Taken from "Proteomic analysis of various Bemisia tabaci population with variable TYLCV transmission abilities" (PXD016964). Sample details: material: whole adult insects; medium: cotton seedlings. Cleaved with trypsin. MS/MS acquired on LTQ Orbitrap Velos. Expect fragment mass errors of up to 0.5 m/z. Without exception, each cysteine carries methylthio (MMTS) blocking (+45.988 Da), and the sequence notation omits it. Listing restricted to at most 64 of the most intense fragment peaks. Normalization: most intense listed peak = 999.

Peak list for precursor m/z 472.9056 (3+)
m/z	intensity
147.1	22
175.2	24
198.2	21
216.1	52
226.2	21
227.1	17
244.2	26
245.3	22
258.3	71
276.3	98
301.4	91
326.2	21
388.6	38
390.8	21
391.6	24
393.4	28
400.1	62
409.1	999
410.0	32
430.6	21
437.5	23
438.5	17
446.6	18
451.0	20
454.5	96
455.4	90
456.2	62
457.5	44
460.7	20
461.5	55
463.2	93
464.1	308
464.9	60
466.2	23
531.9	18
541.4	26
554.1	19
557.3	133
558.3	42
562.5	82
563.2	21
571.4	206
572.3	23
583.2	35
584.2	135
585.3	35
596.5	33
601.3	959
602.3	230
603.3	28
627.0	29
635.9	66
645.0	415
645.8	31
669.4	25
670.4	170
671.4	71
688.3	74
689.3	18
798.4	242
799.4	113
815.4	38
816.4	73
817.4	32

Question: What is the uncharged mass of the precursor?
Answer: Taking the proton mass 1.00728 off the m/z and then multiplying by 3 gives 1415.695 Da.

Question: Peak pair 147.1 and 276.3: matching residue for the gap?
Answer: Gap of 129.2 observed, consistent with residue mass 129.0 for glutamate (E).

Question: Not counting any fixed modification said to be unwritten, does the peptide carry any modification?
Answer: No, none.

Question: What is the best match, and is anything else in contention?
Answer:
1. KPEMDSKPVEEK (99%)

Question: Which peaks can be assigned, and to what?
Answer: 147.1 is y1 | 198.2 is a2 | 226.2 is b2 | 276.3 is y2 | 301.4 is y5++ or b5++ | 409.1 is y7++ or b7++ | 562.5 is b10-H2O++ | 571.4 is b10++ | 584.2 is b5-NH3 or y5-NH3 | 601.3 is y5 or b5 | 645.0 is y11++ | 670.4 is b6-H2O | 671.4 is b6-H2O isotope | 688.3 is b6 | 689.3 is b6 isotope | 798.4 is y7-H2O or b7-H2O

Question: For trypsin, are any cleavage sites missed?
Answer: No.

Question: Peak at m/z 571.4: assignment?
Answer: The peak at m/z 571.4 belongs to b10++, i.e. the first 10 residues (KPEMDSKPVE), charge 2+.